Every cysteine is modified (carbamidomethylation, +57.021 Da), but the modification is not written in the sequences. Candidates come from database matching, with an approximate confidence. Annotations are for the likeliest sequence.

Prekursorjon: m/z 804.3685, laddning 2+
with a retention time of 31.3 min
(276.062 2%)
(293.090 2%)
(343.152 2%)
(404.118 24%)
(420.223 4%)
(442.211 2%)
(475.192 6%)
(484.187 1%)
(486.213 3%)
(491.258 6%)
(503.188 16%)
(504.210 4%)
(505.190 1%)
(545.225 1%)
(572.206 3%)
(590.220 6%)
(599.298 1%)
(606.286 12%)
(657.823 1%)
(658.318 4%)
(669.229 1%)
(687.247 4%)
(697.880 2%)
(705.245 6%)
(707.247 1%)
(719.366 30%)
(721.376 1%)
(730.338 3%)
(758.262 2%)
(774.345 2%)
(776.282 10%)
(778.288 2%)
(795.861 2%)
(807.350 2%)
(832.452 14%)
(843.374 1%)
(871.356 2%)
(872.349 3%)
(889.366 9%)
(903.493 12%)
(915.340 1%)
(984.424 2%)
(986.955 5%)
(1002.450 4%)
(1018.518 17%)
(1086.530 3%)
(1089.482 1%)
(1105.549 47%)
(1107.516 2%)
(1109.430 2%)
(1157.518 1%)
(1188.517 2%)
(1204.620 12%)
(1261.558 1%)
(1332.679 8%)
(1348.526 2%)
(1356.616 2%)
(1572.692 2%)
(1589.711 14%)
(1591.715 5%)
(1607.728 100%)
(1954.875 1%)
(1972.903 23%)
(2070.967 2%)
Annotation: 420.223 is y3 | 491.258 is y4 | 606.286 is y5 | 719.366 is y6 | 832.452 is y7 | 903.493 is y8 | 1018.518 is y9 | 1105.549 is y10 | 1204.620 is y11 | 1332.679 is y12 | 276.062 is b2 | 404.118 is b3 | 503.188 is b4 | 590.220 is b5 | 705.245 is b6 | 776.282 is b7 | 889.366 is b8 | 1002.450 is b9 | 1188.517 is b11 | 1348.526 is b12 | 658.318 is y12-NH3++ | 572.206 is b5-H2O | 758.262 is b7-H2O | 871.356 is b8-H2O | 872.349 is b8-NH3 | 984.424 is b9-H2O | 475.192 is a4 | 795.861 is p-NH3++ | 1607.728 is p
Suggested sequence: CDQVSDAILDACLK - 99%
Modifications: only the fixed ones
Molecular formula: C65H110N18O25S2
Mass error: -6.6 ppm
Intensity explained: 78%
Cleavages seen: 11 of 13
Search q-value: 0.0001
Protein's organism: Periconia digitata
Peptide ends: one end was not made by the enzyme

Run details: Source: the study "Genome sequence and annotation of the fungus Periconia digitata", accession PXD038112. Sample source (organism): Periconia digitata. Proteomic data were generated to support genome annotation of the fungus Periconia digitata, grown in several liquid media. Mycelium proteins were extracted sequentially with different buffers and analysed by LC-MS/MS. Conditions of this sample: strain: Y3 (CNCM I-4278); material: mycelium. Enzymatic digestion was performed using trypsin. Instrument: timsTOF Pro.